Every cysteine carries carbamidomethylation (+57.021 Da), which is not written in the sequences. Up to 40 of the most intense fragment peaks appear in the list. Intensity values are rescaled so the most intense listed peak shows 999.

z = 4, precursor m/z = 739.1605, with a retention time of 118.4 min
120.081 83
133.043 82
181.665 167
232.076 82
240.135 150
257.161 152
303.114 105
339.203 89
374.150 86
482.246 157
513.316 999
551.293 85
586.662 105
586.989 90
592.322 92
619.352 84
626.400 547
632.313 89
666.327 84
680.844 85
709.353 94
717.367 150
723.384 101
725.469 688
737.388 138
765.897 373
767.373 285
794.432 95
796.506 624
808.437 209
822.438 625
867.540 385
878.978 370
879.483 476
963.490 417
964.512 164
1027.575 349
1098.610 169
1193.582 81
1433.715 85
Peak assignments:
513.316	y4
257.161	y4++
626.400	y5
725.469	y6
796.506	y7
867.540	y8
1027.575	y9
1098.610	y10
339.203	b4
717.367	b14++
765.897	b15++
822.438	b16++
878.978	b17++
232.076	int. AC
303.114	int. ACA
374.150	int. ACAA
133.043	imm. C(cam)
879.483	b17++ iso1
Possible peptides:
  LGPAITELATHVDDPLLVACAAVLPQLR [0.90]
Modified residues: only the fixed ones
Theoretical neutral mass: 2952.6107 Da
Mass error: +0.8 ppm
Intensity explained: 68%
Bonds covered: 12 of 27
Protein: Probable transcriptional regulatory protein (Rv2989, O53238)
Protein's organism: Mycobacterium tuberculosis
Precursor neutral mass: 2952.613 Da

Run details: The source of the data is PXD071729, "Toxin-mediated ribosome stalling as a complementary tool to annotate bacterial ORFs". Species sampled: Mycobacterium tuberculosis H37Rv. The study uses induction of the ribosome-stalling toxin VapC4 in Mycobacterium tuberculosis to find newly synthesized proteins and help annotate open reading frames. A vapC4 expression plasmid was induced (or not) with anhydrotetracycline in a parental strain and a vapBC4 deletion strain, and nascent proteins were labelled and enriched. Cleaved with trypsin. Instrument of acquisition: Orbitrap Eclipse.